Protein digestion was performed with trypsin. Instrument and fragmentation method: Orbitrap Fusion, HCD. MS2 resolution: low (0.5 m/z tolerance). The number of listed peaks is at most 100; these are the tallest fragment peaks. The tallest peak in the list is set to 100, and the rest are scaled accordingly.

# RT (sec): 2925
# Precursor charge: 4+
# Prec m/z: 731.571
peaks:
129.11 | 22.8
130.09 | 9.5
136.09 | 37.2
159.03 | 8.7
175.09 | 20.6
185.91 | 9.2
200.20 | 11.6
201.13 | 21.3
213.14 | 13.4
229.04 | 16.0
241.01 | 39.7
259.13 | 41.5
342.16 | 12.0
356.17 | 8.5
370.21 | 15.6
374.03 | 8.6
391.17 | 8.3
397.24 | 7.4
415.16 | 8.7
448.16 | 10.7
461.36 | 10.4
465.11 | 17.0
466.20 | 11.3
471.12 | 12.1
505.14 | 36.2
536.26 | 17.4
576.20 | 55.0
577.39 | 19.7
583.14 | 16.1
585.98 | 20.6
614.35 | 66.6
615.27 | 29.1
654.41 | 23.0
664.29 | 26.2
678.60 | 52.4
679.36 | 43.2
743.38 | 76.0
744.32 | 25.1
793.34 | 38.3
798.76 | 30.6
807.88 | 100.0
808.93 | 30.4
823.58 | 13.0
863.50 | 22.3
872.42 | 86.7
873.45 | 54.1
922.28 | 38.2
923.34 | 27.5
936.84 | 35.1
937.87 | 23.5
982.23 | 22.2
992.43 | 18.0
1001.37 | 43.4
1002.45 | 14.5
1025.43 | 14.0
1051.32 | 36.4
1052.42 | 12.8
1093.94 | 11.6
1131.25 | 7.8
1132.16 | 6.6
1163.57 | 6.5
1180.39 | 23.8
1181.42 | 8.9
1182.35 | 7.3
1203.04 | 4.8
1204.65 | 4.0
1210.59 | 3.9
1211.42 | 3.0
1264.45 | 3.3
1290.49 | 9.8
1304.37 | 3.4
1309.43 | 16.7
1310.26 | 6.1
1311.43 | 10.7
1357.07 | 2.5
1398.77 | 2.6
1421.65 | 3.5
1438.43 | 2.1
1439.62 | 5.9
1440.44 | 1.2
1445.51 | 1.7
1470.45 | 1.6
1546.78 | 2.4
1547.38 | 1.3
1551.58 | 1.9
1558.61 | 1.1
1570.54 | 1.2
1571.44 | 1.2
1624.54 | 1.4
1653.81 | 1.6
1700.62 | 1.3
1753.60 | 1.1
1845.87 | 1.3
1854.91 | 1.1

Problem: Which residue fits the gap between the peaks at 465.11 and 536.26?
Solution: Spacing 71.15 -> alanine (A), residue mass 71.04.

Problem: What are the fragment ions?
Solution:
* 175.09 = y1+
* 391.17 = y3+
* 448.16 = y4+
* 505.14 = y5+
* 576.20 = y6+
* 370.21 = y7++
* 585.98 = y10++
* 614.35 = y11++
* 678.60 = y12++
* 743.38 = y13++
* 807.88 = y14++
* 872.42 = y15++
* 936.84 = y16++
* 1001.37 = y17++
* 229.04 = b2+
* 465.11 = b4+
* 536.26 = b5+
* 664.29 = b6+
* 793.34 = b7+
* 397.24 = b7++
* 922.28 = b8+
* 1051.32 = b9+
* 1180.39 = b10+
* 1309.43 = b11+
* 1438.43 = b12+
* 1753.60 = b15+
* 374.03 = y3-NH3+
* 1025.43 = y9-NH3+
* 798.76 = y14-H2O++
* 863.50 = y15-H2O++
* 992.43 = y17-H2O++
* 201.13 = a2+
* 136.09 = Imm-Y
* 577.39 = y6+ isotope
* 923.34 = b8+ isotope
* 1052.42 = b9+ isotope
* 1181.42 = b10+ isotope
* 1310.26 = b11+ isotope

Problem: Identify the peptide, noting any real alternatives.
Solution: DLVHAQEEEEEEEEGQRFYAGGSER 0.99

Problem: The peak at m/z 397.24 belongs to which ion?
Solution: The peak at m/z 397.24 belongs to b7++, i.e. the first 7 residues (DLVHAQE), charge 2+.

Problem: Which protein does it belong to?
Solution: NSFL1 cofactor p47 (nsfl1c.L, Q7ZYT4), residues 77 to 101; number of other genes with the same peptide: 1.

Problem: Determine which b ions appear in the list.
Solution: b2, b4, b5, b6, b7, b8, b9, b10, b11, b12 and b15.

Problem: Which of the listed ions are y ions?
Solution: y1, y3, y4, y5, y6, y7, y10, y11, y12, y13, y14, y15, y16 and y17.